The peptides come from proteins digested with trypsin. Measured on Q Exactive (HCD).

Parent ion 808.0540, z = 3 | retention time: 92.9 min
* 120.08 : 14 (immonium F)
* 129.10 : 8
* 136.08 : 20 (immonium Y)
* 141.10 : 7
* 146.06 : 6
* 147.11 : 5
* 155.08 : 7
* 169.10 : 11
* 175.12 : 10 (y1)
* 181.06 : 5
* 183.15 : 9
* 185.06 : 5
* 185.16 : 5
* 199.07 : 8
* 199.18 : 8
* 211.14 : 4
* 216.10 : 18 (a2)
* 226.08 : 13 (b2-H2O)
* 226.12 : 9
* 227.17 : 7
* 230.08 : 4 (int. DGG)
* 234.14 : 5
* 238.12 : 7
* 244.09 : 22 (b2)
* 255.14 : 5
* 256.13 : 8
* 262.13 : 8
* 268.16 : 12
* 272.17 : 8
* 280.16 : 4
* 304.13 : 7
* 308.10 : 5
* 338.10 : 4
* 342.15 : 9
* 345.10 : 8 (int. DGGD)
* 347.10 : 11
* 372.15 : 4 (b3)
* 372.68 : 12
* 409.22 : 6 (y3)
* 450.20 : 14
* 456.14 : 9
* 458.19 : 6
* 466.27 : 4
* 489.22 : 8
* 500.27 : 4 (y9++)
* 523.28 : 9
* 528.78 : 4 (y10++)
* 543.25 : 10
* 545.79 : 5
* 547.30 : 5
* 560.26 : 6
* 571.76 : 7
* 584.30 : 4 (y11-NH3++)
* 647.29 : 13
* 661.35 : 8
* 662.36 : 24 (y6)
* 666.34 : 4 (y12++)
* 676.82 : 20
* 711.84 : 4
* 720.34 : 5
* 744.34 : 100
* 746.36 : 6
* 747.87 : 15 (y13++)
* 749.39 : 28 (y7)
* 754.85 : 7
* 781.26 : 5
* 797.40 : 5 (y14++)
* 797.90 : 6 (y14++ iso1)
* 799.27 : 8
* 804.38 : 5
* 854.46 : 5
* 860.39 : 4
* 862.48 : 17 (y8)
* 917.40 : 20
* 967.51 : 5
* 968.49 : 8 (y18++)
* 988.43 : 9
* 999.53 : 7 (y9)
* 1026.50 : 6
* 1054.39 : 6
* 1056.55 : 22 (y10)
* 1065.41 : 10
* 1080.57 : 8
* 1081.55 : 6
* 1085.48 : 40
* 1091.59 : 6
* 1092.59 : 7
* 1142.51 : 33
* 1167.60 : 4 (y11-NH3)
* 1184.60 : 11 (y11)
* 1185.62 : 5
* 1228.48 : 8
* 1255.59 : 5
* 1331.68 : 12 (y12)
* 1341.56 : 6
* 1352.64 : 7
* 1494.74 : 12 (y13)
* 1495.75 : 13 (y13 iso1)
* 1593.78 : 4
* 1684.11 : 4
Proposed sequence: NEQDGGDLVYFQGHISPGVYAR 0.99
Formula: C107H156N30O35
Share of listed intensity explained: 32%
Backbone bonds with an ion: 14 of 21
Observed mass: 2421.140 Da